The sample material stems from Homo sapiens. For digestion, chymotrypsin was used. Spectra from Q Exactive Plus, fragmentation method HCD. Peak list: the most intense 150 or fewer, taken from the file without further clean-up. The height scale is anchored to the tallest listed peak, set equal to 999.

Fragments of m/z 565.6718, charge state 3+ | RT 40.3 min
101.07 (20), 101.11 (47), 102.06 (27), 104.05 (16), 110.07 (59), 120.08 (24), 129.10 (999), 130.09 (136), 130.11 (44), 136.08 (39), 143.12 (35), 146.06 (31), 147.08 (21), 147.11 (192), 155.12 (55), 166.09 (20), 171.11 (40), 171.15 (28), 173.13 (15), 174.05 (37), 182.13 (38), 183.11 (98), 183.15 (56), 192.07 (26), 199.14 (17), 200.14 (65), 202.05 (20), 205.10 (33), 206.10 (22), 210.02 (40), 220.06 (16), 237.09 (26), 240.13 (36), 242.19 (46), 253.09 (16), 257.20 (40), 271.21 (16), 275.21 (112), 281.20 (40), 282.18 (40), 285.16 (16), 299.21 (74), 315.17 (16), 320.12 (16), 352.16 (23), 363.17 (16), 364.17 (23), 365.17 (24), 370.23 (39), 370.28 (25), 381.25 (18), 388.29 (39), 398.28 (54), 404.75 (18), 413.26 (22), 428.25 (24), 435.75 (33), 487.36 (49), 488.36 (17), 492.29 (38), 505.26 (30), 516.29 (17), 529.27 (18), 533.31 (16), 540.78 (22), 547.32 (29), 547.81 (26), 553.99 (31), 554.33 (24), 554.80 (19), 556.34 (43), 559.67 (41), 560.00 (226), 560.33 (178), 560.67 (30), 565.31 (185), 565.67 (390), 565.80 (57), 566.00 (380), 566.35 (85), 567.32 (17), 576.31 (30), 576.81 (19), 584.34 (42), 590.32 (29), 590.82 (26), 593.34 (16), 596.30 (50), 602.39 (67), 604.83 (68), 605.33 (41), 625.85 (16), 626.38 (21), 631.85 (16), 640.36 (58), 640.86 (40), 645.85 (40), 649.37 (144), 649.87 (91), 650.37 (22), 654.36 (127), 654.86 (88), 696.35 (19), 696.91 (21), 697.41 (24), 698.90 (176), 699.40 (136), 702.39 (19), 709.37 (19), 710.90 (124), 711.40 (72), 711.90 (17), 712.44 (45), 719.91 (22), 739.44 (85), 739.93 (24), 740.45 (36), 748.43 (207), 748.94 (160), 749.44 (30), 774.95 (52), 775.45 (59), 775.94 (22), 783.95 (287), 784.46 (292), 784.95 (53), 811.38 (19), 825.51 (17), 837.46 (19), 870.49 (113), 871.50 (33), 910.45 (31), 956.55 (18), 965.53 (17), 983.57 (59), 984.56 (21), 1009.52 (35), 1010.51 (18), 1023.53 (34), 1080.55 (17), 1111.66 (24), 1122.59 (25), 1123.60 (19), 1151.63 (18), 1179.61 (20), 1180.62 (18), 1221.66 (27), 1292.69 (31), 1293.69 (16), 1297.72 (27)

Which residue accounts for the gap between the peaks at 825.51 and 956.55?
The observed gap, 131.04, agrees with the residue mass of methionine (M), 131.04.

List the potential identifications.
KAVVGEKIMHDVIKK
How sure: 0.99

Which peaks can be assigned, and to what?
101.11 = a1+, 102.06 = imm E, 104.05 = imm M, 110.07 = imm H, 129.10 = y1-H2O+, 130.09 = y1-NH3+, 130.11 = y1-H2O+ isotope, 143.12 = internal-AV-CO, 147.11 = y1+, 171.11 = internal-AV, 171.15 = internal-VV-CO, 182.13 = b2-H2O+, 183.11 = b2-NH3+, 199.14 = internal-VV, 200.14 = b2+, 242.19 = internal-KI, 253.09 = internal-HD, 257.20 = y2-H2O+, 271.21 = a3+, 275.21 = y2+, 281.20 = b3-H2O+, 282.18 = b3-NH3+, 299.21 = b3+, 315.17 = internal-GEK, 352.16 = internal-HDV, 370.23 = y6++, 370.28 = y3-H2O+, 381.25 = b4-NH3+, 388.29 = y3+, 398.28 = b4+, 404.75 = b8-NH3++, 413.26 = b8++, 428.25 = internal-GEKI, 435.75 = y7++, 487.36 = y4+, 488.36 = y4+ isotope, 492.29 = y8++, 547.32 = b10++, 556.34 = a6+, 559.67 = precursor-H2O+++, 560.00 = precursor-NH3+++, 560.33 = precursor-NH3+++ isotope, 560.67 = precursor-NH3+++ 2nd isotope, 565.67 = precursor+++, 566.00 = precursor+++ isotope, 567.32 = b6-NH3+, 584.34 = b6+, 602.39 = y5+, 604.83 = b11++, 605.33 = b11++ isotope, 640.36 = y11-H2O++, 640.86 = y11-H2O++ isotope, 645.85 = b12-NH3++, 649.37 = y11++, 649.87 = y11++ isotope, 650.37 = y11++ 2nd isotope, 654.36 = b12++, 654.86 = b12++ isotope, 698.90 = y12++, 699.40 = y12++ isotope, 702.39 = b13-NH3++, 710.90 = b13++, 711.40 = b13++ isotope, 711.90 = b13++ 2nd isotope, 712.44 = b7+, 739.44 = y6+, 740.45 = y6+ isotope, 748.43 = y13++, 748.94 = y13++ isotope, 749.44 = y13++ 2nd isotope, 774.95 = b14++, 775.45 = y14-NH3++, 775.94 = y14-NH3++ isotope, 783.95 = y14++, 784.46 = y14++ isotope, 784.95 = y14++ 2nd isotope, 825.51 = b8+, 870.49 = y7+, 956.55 = b9+, 983.57 = y8+, 1111.66 = y9+

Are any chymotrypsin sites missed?
Zero.

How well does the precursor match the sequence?
Compared with the calculated m/z (565.6710), the error amounts to +1.3 ppm.

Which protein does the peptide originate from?
Syntaxin-binding protein 1 (STXBP1, P61764), residues 7 to 21.

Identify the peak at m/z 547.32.
At m/z 547.32 the ion is b10++, which denotes the first 10 residues (KAVVGEKIMH), charge 2+.